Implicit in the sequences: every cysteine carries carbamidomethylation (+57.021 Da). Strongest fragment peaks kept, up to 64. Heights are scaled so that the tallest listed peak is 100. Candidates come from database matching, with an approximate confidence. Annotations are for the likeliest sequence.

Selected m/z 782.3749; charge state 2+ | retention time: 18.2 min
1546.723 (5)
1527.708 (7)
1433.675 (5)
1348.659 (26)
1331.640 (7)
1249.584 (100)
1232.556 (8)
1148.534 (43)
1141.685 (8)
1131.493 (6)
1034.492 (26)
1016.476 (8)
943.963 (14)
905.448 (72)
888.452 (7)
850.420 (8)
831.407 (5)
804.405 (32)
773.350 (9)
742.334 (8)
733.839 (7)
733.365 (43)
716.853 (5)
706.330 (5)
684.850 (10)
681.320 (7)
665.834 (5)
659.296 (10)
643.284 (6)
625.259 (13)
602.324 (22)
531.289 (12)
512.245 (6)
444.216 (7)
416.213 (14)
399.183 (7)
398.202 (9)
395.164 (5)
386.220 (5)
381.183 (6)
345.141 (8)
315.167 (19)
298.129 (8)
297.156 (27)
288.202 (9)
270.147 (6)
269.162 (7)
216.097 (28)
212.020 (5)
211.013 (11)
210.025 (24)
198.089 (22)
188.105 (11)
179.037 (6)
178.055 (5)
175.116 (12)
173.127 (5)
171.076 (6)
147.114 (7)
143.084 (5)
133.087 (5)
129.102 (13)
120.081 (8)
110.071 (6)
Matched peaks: 175.116 [y1 +R] | 288.202 [y2 +I] | 531.289 [y4 +NE] | 602.324 [y5 +A] | 733.365 [y6 +M] | 804.405 [y7 +A] | 905.448 [y8 +T] | 1034.492 [y9 +E] | 1148.534 [y10 +N] | 1249.584 [y11 +T] | 1348.659 [y12 +V] | 216.097 [b2 +NT] | 315.167 [b3 +V] | 416.213 [b4 +T] | 659.296 [b6 +NE] | 444.216 [y8-18(2+)] | 1016.476 [y9-18] | 1131.493 [y10-17] | 1232.556 [y11-17] | 1331.640 [y12-17] | 665.834 [y12-18(2+)] | 198.089 [b2-18] | 297.156 [b3-18] | 398.202 [b4-18] | 399.183 [b4-17] | 512.245 [b5-18] | 742.334 [b7-18] | 188.105 [a2] | 345.141 [internal TNE]
Peptide: NTVTNETAMANEIR, 99%
Modifications: none; Calculated monoisotopic mass: 1562.7359 Da; Error: -0.4 ppm; Backbone bonds with an ion: 11 of 13; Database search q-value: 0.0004; Measured neutral mass: 1562.735 Da

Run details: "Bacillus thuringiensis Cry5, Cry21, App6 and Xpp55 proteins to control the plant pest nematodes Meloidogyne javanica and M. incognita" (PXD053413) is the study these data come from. The specimen is from Bacillus thuringiensis. Enzymatic digestion was performed using trypsin. Instrument: TripleTOF 6600.